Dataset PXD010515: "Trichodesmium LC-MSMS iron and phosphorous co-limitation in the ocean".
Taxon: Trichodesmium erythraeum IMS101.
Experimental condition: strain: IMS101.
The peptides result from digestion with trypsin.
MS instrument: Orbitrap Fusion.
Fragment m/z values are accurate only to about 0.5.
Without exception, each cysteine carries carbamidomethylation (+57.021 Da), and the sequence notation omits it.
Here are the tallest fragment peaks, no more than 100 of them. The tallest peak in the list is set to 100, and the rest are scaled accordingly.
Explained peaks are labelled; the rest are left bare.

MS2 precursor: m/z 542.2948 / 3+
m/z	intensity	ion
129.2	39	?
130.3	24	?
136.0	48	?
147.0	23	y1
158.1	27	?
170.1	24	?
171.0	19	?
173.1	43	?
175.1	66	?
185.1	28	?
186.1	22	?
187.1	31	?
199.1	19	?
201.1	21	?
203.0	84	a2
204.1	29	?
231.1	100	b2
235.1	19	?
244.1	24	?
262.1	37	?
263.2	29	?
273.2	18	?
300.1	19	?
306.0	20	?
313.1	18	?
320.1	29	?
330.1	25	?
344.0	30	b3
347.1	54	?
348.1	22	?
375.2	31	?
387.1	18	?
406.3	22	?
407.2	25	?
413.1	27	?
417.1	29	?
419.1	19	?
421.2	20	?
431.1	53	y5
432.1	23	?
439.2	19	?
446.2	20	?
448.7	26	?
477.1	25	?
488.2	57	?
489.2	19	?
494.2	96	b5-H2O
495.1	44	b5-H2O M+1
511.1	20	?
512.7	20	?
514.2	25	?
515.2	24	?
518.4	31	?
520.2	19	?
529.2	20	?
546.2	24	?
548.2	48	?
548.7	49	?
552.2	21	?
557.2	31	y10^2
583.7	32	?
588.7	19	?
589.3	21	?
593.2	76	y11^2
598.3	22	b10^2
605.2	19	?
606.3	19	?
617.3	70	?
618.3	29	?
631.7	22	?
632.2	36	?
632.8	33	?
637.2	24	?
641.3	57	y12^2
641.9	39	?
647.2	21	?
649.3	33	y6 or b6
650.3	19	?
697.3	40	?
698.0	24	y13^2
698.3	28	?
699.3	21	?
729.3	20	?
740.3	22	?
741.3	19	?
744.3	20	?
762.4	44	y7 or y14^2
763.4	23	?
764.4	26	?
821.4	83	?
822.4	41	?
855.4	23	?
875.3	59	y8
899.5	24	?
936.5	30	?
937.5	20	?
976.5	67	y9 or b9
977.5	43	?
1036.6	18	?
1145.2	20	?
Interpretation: TEIPAHTILW(+31.99)GAGVK 0.80